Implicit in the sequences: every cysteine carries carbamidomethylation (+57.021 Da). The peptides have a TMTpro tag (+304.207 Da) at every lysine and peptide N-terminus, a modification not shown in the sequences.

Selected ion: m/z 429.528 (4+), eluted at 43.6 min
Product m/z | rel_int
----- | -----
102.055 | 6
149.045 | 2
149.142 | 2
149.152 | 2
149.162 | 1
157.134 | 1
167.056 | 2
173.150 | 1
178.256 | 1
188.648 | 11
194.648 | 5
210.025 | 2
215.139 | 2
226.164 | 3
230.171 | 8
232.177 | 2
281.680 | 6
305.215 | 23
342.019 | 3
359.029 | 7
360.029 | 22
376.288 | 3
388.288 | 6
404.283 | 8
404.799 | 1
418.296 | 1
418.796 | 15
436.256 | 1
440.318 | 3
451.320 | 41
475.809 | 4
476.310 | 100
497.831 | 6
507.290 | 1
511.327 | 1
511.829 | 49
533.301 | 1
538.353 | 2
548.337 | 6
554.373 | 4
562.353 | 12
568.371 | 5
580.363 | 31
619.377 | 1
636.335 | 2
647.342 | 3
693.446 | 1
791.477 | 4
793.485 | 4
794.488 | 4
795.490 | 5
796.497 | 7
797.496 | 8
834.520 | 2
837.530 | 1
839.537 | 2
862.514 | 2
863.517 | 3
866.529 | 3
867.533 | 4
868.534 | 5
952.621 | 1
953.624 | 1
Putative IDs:
1) VKDALEK, confident, 99%
Modified residues: only the fixed ones
Molecular formula: C59[13C]21H138N12[15N]6O21
Backbone bonds with an ion: 6 of 6
Observed mass: 1714.083 Da
Assignments: [(451.320, "y1"), (226.164, "y1++"), (580.363, "y2"), (693.446, "y3"), (404.283, "b1"), (418.796, "b2++"), (476.310, "b3++"), (511.829, "b4++"), (568.371, "b5++"), (562.353, "y2-H2O"), (281.680, "y2-H2O++"), (376.288, "a1"), (548.337, "int KD"), (619.377, "int KDA"), (102.055, "imm. E"), (305.215, "whole tag")]

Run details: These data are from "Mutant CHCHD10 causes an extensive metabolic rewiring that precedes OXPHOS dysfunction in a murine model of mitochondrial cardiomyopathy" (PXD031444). Biological source: Mus musculus. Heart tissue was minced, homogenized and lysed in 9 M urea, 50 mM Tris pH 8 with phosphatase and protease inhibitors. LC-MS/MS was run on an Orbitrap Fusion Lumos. Experimental condition: material: heart. Enzyme used for proteolysis: trypsin. Recorded with HCD fragmentation (instrument: Orbitrap Fusion Lumos).